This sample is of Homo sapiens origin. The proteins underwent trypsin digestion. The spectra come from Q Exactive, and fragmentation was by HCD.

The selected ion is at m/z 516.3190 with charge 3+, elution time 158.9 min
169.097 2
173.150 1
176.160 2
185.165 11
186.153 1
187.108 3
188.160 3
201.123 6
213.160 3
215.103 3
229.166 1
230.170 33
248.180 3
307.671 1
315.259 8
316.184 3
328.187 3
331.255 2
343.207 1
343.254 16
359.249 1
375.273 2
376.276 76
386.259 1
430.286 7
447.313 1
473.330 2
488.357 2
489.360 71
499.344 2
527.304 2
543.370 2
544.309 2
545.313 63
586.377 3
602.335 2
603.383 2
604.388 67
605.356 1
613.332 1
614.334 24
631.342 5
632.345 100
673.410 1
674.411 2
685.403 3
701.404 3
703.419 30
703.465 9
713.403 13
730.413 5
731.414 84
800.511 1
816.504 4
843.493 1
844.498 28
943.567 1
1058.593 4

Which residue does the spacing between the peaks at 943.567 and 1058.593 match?
The residue mass of aspartate (D) is 115.027, which matches the gap of 115.026.

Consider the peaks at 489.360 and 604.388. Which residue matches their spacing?
With a residue mass of 115.027, aspartate (D) matches the gap of 115.028.

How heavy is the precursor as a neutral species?
It comes to 1545.935 Da, via (m/z − 1.00728) × 3.

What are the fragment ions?
- y1 +K(tmt), 376.276
- y2 +I, 489.360
- y3 +D, 604.388
- b1 +(tmt)-I, 343.254
- b2 +S, 430.286
- b3 +D, 545.313
- b4 +S, 632.345
- b5 +V, 731.414
- b6 +L, 844.498
- b7 +V, 943.567
- b8 +D, 1058.593
- y1-NH3, 359.249
- y3-H2O, 586.377
- b3-H2O, 527.304
- b4-H2O, 614.334
- b5-H2O, 713.403
- a1, 315.259
- a5, 703.419
- a6, 816.504
- internal SV-H2O, 169.097
- internal VL-CO, 185.165
- internal SV, 187.108
- internal VL, 213.160
- internal VD, 215.103
- internal LVD, 328.187
- whole tag, 230.170

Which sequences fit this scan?
(tmt)-ISDSVLVDIK(tmt)
Reliability: 0.99

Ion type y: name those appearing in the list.
y1, y2 and y3.